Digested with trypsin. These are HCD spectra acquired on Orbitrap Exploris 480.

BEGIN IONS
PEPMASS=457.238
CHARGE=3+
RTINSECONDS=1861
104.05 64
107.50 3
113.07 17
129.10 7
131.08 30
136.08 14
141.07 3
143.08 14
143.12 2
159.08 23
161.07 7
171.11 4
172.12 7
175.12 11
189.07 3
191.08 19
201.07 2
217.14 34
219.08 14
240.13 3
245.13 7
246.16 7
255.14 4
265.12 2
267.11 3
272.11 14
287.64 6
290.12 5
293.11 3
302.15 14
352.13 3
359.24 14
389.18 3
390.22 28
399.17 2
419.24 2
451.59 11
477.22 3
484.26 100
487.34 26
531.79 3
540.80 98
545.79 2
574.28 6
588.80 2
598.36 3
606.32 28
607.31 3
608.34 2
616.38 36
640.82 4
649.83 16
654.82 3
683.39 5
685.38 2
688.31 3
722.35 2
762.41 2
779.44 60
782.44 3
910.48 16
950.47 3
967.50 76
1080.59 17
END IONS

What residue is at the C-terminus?
Arginine, i.e. R.

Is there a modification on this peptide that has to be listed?
No, none to report.

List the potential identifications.
ASMLGMYEKLAR
Certainty: very high

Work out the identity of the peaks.
Imm-M = 104.05 | a2 = 131.08 | Imm-Y = 136.08 | b2-H2O = 141.07 | int(LG-CO) = 143.12 | b2 = 159.08 | int(GM-CO) = 161.07 | int(LG) = 171.11 | y1 = 175.12 | int(GM) = 189.07 | int(SM-CO) = 191.08 | int(SM-H2O) = 201.07 | int(ML-CO) = 217.14 | int(SM) = 219.08 | int(ML) = 245.13 | y2 = 246.16 | int(YE-CO) = 265.12 | b3-H2O = 272.11 | b3 = 290.12 | int(YE) = 293.11 | int(MLG) = 302.15 | int(GMY) = 352.13 | y3 = 359.24 | int(SMLG) = 389.18 | y6^2 = 390.22 | y8^2 = 484.26 | y4 = 487.34 | y9-H2O^2 = 531.79 | y9^2 = 540.80 | y5-H2O = 598.36 | y10^2 = 606.32 | y5 = 616.38 | y11-H2O^2 = 640.82 | y11^2 = 649.83 | y6-NH3 = 762.41 | y6 = 779.44 | y7 = 910.48 | y8-NH3 = 950.47 | y8 = 967.50 | y9 = 1080.59

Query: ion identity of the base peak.
The ion at m/z 484.26 is y8^2, corresponding to the last 8 residues (GMYEKLAR), charge 2+.